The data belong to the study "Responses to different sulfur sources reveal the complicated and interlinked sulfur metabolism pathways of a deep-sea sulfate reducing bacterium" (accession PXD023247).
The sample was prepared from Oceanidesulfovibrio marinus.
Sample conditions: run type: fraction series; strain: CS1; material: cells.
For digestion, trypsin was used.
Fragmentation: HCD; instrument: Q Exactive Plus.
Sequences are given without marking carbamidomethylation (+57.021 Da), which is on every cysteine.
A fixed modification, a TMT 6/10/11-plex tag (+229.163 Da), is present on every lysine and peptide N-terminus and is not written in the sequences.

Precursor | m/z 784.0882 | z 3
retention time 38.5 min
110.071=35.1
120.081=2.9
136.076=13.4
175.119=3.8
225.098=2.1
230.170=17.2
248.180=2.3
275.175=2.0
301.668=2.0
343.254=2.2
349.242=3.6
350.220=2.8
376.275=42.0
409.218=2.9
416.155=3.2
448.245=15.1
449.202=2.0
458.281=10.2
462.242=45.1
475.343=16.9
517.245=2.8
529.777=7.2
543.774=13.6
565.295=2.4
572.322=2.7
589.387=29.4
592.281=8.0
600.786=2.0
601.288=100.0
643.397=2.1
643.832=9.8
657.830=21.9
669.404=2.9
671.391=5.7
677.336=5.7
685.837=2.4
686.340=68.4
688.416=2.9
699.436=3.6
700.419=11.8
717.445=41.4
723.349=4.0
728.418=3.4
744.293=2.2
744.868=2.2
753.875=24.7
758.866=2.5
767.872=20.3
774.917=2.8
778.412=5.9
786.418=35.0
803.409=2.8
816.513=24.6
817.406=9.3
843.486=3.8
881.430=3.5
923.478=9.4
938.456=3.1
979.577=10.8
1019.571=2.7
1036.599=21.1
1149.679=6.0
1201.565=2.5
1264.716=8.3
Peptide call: LDGGVDHYDLGYVQNVK, probability 99%
Precursor mass error: +2.4 ppm | Backbone bonds with an ion: 15 of 16 | From protein: DUF342 domain-containing protein (DQK91_02100, A0A6P1ZN70) | Protein positions: 24-40 | Organism: Oceanidesulfovibrio marinus | Order not shown by the fragments: none
What each peak is: 376.28 (y(1)); 475.34 (y(2)); 589.39 (y(3)); 717.45 (y(4)); 816.51 (y(5)); 979.58 (y(6)); 1036.60 (y(7)); 1149.68 (y(8)); 1264.72 (y(9)); 343.25 (b(1)); 458.28 (b(2)); 572.32 (b(4)); 671.39 (b(5)); 786.42 (b(6)); 923.48 (b(7)); 462.24 (b(7)^2+); 543.77 (b(8)^2+); 1201.57 (b(9)); 601.29 (b(9)^2+); 657.83 (b(10)^2+); 686.34 (b(11)^2+); 767.87 (b(12)^2+); 817.41 (b(13)^2+); 881.43 (b(14)^2+); 938.46 (b(15)^2+); 699.44 (y(4)-H2O); 700.42 (y(4)-NH3); 1019.57 (y(7)-NH3); 592.28 (b(9)-H2O^2+); 677.34 (b(11)-H2O^2+); 758.87 (b(12)-H2O^2+); 643.40 (a(5)); 778.41 (prec-NH3^3+); 416.16 (int(DHY)); 449.20 (int(YDLG)); 110.07 (imm H); 136.08 (imm Y); 230.17 (whole tag)